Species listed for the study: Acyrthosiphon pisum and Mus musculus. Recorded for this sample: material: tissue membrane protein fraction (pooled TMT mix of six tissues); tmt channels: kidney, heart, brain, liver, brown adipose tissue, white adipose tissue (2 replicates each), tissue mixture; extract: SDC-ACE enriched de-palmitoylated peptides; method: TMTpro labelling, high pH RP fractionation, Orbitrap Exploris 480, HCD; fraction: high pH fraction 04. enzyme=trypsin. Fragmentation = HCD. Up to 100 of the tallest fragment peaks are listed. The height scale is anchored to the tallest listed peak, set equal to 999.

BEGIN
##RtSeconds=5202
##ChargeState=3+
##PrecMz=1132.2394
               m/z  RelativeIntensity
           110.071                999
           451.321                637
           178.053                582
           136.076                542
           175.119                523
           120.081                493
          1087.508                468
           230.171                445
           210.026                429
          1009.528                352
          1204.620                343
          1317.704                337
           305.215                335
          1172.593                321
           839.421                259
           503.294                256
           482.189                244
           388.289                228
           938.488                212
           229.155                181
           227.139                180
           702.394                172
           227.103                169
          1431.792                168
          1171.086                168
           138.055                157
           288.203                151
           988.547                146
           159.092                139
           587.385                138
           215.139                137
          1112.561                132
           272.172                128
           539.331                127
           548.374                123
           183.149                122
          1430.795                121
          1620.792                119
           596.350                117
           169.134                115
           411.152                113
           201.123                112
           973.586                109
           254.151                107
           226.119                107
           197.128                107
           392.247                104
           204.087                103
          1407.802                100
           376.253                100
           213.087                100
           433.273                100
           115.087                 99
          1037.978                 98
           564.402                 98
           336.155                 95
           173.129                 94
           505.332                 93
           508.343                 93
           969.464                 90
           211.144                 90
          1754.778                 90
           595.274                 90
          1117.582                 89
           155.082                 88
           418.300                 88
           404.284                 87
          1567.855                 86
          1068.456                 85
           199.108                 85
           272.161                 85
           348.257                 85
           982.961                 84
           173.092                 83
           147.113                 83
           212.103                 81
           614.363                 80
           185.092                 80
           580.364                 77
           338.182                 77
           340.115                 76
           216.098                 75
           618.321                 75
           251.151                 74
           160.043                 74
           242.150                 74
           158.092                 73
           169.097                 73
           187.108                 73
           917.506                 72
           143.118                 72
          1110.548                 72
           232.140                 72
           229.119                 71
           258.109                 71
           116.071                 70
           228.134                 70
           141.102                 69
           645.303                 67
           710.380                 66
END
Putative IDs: {"[TMTpro]-QNYEVAYPDC[Carbamidomethyl]SPVHLISEASLVDLNTR": 0.99}
Mods: a TMTpro tag on the N-terminus and carbamidomethylation on C10 | Elemental formula: C142[13C]7H233N37[15N]2O49S | Theoretical neutral mass: 3393.6836 Da | Precursor error: +3.8 ppm | Cleavages seen: 16 of 26 | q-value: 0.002
Fragment annotation:
mz,ion
110.071,imm H
136.076,imm Y
175.119,y1+
1009.528,b6+
1204.620,y11+
1317.704,y12+
305.215,whole tag
1172.593,b7+
839.421,b4+
503.294,y4+
938.488,b5+
1431.792,y13+ isotope
988.547,y9+
1430.795,y13+
254.151,int ASL-H2O
433.273,b1+
1117.582,y10+
1567.855,y14+
272.161,int ASL
982.961,b14++
618.321,y5+
158.092,y1-NH3+
917.506,y8+
710.380,b3+